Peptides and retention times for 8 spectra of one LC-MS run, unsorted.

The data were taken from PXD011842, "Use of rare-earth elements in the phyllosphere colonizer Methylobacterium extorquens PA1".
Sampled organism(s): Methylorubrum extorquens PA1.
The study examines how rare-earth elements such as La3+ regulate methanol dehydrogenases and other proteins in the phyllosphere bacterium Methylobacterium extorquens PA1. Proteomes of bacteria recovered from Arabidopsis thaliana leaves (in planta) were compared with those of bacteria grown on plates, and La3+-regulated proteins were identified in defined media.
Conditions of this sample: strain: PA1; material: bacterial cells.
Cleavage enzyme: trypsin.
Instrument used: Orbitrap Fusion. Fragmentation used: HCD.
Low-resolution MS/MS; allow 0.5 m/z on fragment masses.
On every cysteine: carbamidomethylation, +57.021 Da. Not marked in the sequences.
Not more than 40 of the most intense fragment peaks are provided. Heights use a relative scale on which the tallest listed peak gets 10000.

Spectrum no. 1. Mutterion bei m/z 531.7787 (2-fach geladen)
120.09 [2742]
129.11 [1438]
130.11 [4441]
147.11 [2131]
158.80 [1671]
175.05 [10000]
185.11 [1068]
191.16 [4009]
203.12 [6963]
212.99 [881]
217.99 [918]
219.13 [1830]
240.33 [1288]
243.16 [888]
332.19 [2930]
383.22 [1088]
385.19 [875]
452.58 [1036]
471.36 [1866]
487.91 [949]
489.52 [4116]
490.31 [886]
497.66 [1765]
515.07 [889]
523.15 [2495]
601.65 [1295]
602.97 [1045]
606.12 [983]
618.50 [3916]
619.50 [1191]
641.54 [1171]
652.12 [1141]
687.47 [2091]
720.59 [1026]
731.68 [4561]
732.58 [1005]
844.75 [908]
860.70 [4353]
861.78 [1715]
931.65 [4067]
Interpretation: MAELETGIAK
Assignment confidence: near certain
Fragment ions:
129.11  y1-H2O
147.11  y1
175.05  a2
185.11  b2-H2O
203.12  b2
332.19  b3
471.36  y5-H2O
489.52  y5
523.15  parent-H2O++
618.50  y6
619.50  y6 13C
731.68  y7
860.70  y8
861.78  y8 13C
931.65  y9
Retention time: 40.7 min

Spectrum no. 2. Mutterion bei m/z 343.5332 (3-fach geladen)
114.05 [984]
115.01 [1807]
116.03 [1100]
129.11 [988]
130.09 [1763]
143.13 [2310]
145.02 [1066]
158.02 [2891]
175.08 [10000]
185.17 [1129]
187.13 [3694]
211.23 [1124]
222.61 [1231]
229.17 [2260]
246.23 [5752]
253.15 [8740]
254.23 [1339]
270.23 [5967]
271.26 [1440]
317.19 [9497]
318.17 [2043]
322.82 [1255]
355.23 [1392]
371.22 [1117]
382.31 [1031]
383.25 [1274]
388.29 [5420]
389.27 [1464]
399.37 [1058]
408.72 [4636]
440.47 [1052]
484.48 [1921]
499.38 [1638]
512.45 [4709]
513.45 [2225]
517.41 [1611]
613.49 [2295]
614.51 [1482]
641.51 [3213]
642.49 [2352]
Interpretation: LRIEEAAAR
Assignment confidence: near certain
Fragment ions:
175.08  y1
229.17  y2-NH3
246.23  y2
270.23  b2
317.19  y3
383.25  b3
388.29  y4
389.27  y4 13C
512.45  b4
517.41  y5
641.51  b5
Retention time: 22.4 min

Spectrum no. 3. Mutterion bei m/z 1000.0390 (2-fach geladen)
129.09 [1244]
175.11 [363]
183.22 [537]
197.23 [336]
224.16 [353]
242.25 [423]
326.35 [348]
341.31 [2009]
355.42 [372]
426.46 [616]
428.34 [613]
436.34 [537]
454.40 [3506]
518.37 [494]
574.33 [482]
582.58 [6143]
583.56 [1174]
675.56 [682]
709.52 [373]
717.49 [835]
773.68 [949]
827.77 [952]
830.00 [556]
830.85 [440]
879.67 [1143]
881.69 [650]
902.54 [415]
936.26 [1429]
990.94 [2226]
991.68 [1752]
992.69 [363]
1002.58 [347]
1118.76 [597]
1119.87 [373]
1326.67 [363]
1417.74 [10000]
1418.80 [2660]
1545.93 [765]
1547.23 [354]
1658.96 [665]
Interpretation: KLVLKPSDEEVNETLER
Assignment confidence: near certain
Fragment ions:
175.11  y1
224.16  b2-H2O
242.25  b2
341.31  b3
426.46  a4
436.34  b4-H2O
454.40  b4
518.37  y4
582.58  b5
583.56  b5 13C
709.52  y12++
773.68  y13++
830.00  y14++
879.67  y15++
881.69  b8
936.26  y16++
990.94  parent-H2O++
1118.76  y9
1119.87  y9 13C
1417.74  y12
1418.80  y12 13C
1545.93  y13
1658.96  y14
Retention time: 42.2 min

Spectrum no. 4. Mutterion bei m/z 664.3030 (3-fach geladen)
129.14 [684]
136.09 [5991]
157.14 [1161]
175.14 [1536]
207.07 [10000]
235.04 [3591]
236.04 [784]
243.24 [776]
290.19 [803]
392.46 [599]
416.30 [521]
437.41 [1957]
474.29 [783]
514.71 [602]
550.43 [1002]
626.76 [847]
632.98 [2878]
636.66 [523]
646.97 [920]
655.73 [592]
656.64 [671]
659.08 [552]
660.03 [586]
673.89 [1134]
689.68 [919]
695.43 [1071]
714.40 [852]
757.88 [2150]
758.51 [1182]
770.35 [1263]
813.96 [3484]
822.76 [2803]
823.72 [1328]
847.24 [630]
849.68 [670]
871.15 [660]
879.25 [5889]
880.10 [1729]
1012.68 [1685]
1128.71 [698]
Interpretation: AYLESYHDYGQNLFDR
Assignment confidence: near certain
Fragment ions:
136.09  imm. Y
157.14  y1-H2O
175.14  y1
207.07  a2
235.04  b2
290.19  y2
437.41  y3
550.43  y4
632.98  y10++
714.40  y11++
757.88  y12++
822.76  y13++
849.68  y7
879.25  y14++
1012.68  y8
Retention time: 64.0 min

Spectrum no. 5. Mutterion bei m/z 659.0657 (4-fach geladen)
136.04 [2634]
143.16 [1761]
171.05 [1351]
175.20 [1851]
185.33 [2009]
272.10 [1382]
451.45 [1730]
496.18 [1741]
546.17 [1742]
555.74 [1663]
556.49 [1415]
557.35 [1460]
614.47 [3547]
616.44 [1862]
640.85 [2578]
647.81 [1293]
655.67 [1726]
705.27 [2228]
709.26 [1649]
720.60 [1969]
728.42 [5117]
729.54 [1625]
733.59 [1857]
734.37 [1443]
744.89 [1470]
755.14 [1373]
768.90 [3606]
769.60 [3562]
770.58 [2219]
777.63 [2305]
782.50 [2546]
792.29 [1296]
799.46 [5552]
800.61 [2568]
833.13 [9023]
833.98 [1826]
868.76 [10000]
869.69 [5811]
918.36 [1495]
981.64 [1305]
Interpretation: AYLAHPVAMMHADGAQAVANYFER
Assignment confidence: near certain
Fragment ions:
136.04  imm. Y
175.20  y1
451.45  y3
614.47  y4
647.81  b12++
705.27  b13++
728.42  y5
729.54  y5 13C
733.59  b14++
768.90  b15++
777.63  b22+++
782.50  y6-NH3
799.46  y6
800.61  y6 13C
833.13  b16++
868.76  b17++
918.36  b18++
Retention time: 69.4 min

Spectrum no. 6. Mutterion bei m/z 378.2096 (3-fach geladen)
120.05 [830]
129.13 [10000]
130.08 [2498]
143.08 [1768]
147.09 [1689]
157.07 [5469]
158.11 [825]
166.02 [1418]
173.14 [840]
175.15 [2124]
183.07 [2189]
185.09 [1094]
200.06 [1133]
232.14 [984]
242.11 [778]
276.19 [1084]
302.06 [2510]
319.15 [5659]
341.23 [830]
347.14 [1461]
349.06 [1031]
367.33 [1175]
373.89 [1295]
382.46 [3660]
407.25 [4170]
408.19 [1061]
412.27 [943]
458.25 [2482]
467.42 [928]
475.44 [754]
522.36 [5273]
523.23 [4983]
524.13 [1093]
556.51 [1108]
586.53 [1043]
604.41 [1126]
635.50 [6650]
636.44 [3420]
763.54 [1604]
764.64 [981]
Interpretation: AQGLKLDMTR
Assignment confidence: near certain
Fragment ions:
157.07  y1-H2O
175.15  y1
183.07  b2-NH3
200.06  b2
276.19  y2
382.46  y6++
407.25  y3
408.19  y3 13C
467.42  y8++
522.36  y4
635.50  y5
636.44  y5 13C
763.54  y6
764.64  y6 13C
Retention time: 34.5 min

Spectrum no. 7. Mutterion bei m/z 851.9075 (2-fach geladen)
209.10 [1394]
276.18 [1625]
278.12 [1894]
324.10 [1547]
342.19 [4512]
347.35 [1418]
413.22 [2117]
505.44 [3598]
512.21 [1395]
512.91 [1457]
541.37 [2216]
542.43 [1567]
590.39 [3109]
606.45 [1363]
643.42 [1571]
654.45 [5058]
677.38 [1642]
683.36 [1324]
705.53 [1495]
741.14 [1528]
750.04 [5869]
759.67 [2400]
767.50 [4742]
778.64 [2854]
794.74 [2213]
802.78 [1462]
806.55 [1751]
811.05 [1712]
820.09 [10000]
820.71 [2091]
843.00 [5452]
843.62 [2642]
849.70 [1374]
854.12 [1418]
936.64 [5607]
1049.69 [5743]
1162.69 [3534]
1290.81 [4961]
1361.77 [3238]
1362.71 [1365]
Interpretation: M[Oxidation]GHAGAIISATGDSAAEK
Assignment confidence: near certain
Fragment ions:
276.18  y2
324.10  b3-H2O
342.19  b3
347.35  y3
413.22  b4
505.44  y5
541.37  b6
643.42  b14++
654.45  b7
677.38  y7
741.14  y16-H2O++
750.04  y16++
767.50  b8
778.64  y8 or y17++
843.00  parent-H2O++
849.70  y9
936.64  y10
1049.69  y11
1162.69  y12
1290.81  y14
1361.77  y15
1362.71  y15 13C
Retention time: 26.1 min

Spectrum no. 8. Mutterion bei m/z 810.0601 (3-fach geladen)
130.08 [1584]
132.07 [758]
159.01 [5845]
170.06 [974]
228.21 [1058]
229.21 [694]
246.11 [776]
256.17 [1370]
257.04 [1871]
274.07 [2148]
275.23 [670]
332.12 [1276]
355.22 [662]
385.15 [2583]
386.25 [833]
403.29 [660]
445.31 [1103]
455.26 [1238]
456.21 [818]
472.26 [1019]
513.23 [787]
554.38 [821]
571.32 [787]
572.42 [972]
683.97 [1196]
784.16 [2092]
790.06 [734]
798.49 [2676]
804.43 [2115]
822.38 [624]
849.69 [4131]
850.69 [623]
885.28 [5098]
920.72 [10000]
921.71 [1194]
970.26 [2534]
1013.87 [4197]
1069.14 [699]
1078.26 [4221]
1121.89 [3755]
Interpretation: WSESVAAMAEAGVDRFFELGAGK
Assignment confidence: near certain
Fragment ions:
130.08  y1-NH3
159.01  imm. W
246.11  a2
256.17  b2-H2O
257.04  y3-H2O or b2-NH3
274.07  b2
332.12  y4
385.15  b3-H2O
386.25  b3-H2O 13C
403.29  b3
445.31  y5
472.26  b4-H2O
513.23  y9++
571.32  b5-H2O
683.97  y13++
784.16  y15++
804.43  parent-H2O+++
849.69  y16++
885.28  y17++
920.72  y18++
970.26  y19++
1013.87  y20++
1078.26  y21++
1121.89  y22++
Retention time: 105.1 min